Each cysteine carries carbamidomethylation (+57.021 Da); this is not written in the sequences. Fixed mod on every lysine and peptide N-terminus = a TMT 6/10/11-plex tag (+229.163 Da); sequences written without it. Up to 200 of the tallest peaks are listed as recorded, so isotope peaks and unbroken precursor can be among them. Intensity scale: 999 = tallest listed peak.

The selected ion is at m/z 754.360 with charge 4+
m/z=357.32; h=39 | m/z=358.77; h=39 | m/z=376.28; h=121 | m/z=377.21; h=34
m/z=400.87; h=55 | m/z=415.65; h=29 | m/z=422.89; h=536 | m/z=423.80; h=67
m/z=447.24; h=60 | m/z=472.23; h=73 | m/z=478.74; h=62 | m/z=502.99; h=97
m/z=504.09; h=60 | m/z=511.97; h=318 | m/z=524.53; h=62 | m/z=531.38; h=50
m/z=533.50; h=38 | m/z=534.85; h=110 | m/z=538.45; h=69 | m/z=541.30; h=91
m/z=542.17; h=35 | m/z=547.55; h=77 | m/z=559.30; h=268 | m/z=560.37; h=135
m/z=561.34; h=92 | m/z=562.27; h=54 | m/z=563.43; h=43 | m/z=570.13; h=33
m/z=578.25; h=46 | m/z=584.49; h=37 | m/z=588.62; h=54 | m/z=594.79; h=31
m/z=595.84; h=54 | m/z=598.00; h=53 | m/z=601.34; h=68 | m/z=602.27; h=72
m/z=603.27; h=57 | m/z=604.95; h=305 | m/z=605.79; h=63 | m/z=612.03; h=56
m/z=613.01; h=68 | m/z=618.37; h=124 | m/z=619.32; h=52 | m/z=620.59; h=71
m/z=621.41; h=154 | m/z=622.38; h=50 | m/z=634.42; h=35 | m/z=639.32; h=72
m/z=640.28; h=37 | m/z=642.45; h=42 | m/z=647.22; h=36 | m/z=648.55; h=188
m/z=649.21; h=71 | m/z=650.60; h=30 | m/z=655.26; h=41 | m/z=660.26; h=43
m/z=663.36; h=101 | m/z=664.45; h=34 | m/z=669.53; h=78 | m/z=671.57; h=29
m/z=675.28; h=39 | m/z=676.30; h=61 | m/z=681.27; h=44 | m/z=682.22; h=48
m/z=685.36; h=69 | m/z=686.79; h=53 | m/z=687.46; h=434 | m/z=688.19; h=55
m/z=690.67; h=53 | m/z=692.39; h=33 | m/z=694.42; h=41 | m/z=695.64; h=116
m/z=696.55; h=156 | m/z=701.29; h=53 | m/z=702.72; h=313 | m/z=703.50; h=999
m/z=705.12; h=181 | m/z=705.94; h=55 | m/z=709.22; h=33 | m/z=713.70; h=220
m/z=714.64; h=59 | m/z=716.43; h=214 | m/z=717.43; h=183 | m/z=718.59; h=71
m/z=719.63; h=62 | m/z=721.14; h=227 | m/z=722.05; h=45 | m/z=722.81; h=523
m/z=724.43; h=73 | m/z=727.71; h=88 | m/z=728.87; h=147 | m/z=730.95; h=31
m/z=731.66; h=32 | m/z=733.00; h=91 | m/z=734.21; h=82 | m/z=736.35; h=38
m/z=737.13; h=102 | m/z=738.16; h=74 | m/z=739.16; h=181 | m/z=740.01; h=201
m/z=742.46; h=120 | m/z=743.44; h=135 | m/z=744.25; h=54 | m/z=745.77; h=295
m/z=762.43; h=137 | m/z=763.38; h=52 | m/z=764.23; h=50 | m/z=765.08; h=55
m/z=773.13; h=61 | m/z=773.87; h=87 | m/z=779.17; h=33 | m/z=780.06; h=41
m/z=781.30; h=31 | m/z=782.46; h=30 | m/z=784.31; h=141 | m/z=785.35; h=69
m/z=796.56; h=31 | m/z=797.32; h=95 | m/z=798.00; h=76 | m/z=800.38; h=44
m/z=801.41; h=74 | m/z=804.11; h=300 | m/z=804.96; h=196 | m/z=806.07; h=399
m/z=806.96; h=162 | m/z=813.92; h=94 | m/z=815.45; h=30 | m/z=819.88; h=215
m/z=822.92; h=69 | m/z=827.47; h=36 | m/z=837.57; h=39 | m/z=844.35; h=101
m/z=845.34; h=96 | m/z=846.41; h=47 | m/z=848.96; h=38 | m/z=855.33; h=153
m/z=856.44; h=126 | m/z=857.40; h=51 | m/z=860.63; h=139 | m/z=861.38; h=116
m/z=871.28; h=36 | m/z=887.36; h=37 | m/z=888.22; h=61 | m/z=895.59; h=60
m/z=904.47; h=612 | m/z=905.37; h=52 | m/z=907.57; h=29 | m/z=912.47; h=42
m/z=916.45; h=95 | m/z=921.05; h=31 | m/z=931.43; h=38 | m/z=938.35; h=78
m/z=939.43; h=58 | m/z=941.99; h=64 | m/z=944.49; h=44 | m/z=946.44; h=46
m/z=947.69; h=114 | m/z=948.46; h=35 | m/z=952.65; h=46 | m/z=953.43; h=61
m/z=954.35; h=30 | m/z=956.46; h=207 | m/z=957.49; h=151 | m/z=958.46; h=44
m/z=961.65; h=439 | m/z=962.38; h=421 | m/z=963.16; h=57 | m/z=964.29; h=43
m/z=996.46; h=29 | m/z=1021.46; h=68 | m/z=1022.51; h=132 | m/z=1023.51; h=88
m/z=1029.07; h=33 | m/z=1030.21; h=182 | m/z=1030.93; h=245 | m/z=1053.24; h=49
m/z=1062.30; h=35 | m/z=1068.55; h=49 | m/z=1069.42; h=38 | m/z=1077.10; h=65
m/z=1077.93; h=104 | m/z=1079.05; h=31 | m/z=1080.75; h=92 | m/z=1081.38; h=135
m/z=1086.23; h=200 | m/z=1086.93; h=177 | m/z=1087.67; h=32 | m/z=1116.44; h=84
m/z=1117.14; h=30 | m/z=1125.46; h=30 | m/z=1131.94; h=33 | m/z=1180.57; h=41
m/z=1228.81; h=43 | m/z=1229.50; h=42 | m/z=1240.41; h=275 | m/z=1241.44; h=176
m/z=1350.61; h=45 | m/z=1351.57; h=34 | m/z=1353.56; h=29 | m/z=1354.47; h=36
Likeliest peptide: GNASPGAATHDSLSDYGPQDSRPTPMR - 99%
Modifications: only the fixed ones
Explained intensity: 26%
Cleavages seen: 13 of 26
Stretches of unproven order: G1-A3, P5-A7, S14-D15, G17-D20, S21-R22, P23-R27
Fragment assignments: 601.34: y5, 844.35: y7 +SR, 422.89: y7(2+), 621.41: y11(2+), 702.72: y12(2+) +Y, 804.11: y14(2+) +SD, 860.63: y15(2+) +L, 961.65: y17(2+) +DS, 1030.21: y18(2+) +H, 687.46: y18(3+), 1080.75: y19(2+) +T, 1116.44: y20(2+) +A, 472.23: b3 +GNA, 559.30: b4 +S, 784.31: b7 +PGA, 855.33: b8 +A, 956.46: b9 +T, 604.95: b11(2+) +HD, 648.55: b12(2+) +S, 705.12: b13(2+) +L, 806.07: b15(2+) +SD, 1086.23: b20(2+), 541.30: b4-18, 542.17: b4-18 13C, 785.35: b7 13C, 957.49: b9 13C

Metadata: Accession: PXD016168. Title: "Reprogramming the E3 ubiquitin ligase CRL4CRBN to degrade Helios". The sample is from Homo sapiens. Experimental condition: run type: fraction series; strain: Jurkat; material: cells; health: T-cell acute lymphoblastic leukemia cell line; time: 4 hours; tmt channels: vehicle (DMSO) x3, ALV1 1 µM, ALV2 1 µM; fraction: 1. The protein sample was treated with trypsin for digestion. Tandem mass spectra were obtained on Orbitrap Fusion Lumos by means of CID fragmentation. Fragment masses are of low resolution, good to about 0.5 m/z.